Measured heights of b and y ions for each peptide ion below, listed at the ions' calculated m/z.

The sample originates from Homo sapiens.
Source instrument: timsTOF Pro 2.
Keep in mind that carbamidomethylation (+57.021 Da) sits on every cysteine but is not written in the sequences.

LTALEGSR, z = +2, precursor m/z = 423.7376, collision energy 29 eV
175.119	5 = y1
319.172	34 = y3
448.215	59 = y4
561.299	68 = y5
632.336	100 = y6
733.384	75 = y7

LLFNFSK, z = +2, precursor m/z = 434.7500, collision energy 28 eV
227.175	80 = b2
381.213	87 = y3
495.256	100 = y4
642.325	70 = y5
755.409	55 = y6

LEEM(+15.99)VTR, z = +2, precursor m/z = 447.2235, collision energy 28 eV
375.235	82 = y3
522.270	80 = y4
618.280	100 = b5
651.313	38 = y5
780.356	70 = y6

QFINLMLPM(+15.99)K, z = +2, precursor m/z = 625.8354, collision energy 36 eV
391.201	18 = y3
504.285	48 = y4
635.326	45 = y5
747.386	100 = b6
748.410	48 = y6
862.453	71 = y7
975.537	34 = y8
1122.605	71 = y9

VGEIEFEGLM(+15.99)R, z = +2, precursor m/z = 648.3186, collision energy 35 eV
286.140	37 = b3
322.154	15 = y2
399.224	56 = b4
435.238	44 = y3
492.260	32 = y4
528.266	44 = b5
621.302	36 = y5
675.335	91 = b6
768.371	90 = y6
804.377	16 = b7
861.399	23 = b8
897.413	100 = y7
1010.498	36 = y8
1139.540	30 = y9
1196.562	22 = y10

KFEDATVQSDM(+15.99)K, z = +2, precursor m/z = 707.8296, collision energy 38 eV
294.148	9 = y2
405.213	46 = b3
520.240	57 = b4
624.266	44 = y5
791.393	57 = b7
824.382	9 = y7
1010.446	50 = y9
1121.511	36 = b10
1139.489	100 = y10
1268.546	32 = b11
1286.557	74 = y11

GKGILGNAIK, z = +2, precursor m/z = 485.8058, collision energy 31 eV
331.234	52 = y3
356.229	93 = b4
445.277	11 = y4
502.298	94 = y5
615.382	58 = y6
711.415	92 = b8
728.466	100 = y7
785.488	100 = y8
824.499	64 = b9

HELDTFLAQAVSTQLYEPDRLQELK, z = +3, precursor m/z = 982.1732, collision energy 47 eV
260.197	52 = y2
267.109	55 = b2
380.193	64 = b3
389.239	25 = y3
464.232	42 = b8²⁺
495.220	35 = b4
528.261	62 = b9²⁺
563.780	91 = b10²⁺
596.267	69 = b5
613.314	79 = b11²⁺
702.380	58 = y11²⁺
743.336	45 = b6
786.483	53 = y6
816.933	52 = y13²⁺
827.925	54 = b15²⁺
856.420	38 = b7
860.449	75 = y14²⁺
927.457	52 = b8
945.502	69 = y16²⁺
973.978	100 = b17²⁺
998.563	33 = y8
1009.531	47 = y17²⁺
1045.050	63 = y18²⁺
1055.516	32 = b9
1101.592	38 = y19²⁺
1126.553	47 = b10
1127.605	20 = y9
1175.126	59 = y20²⁺
1225.621	43 = b11
1225.650	45 = y21²⁺
1278.640	52 = b22²⁺
1290.669	45 = y10
1339.705	72 = y23²⁺
1343.161	60 = b23²⁺
1403.753	17 = y11

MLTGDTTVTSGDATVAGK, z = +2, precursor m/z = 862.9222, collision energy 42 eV
374.240	95 = y4
475.287	100 = y5
619.276	74 = b6
718.373	54 = y8
805.405	32 = y9
906.453	62 = y10
920.439	53 = b9
1106.569	68 = y12
1207.616	58 = y13
1480.713	67 = y16

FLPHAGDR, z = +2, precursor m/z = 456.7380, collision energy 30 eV
347.167	78 = y3
418.204	78 = y4
555.263	100 = y5
652.316	68 = y6
738.357	69 = b7

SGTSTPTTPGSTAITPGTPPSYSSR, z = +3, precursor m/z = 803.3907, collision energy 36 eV
333.140	28 = b4
397.196	72 = y7²⁺
434.188	9 = b5
524.757	98 = y10²⁺
575.280	50 = y11²⁺
599.278	27 = y5
631.822	37 = y12²⁺
632.289	25 = b7
696.331	20 = y6
733.336	23 = b8
793.384	79 = y7
838.418	50 = y17²⁺
894.432	28 = y8
951.453	9 = y9
974.443	21 = b11
987.992	65 = y20²⁺
1048.506	100 = y10
1075.490	18 = b12
1146.527	30 = b13
1149.553	38 = y11
1259.611	20 = b14
1262.638	9 = y12
1360.659	4 = b15

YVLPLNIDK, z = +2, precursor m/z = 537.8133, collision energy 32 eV
263.139	48 = b2
376.223	95 = b3
489.267	59 = y4
602.351	33 = y5
699.404	100 = y6
700.403	64 = b6
812.488	8 = y7
813.487	48 = b7

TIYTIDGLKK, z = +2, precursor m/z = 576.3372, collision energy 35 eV
275.208	29 = y2
388.292	38 = y3
445.313	28 = y4
560.340	41 = y5
673.424	46 = y6
707.361	41 = b6
774.472	64 = y7
937.535	100 = y8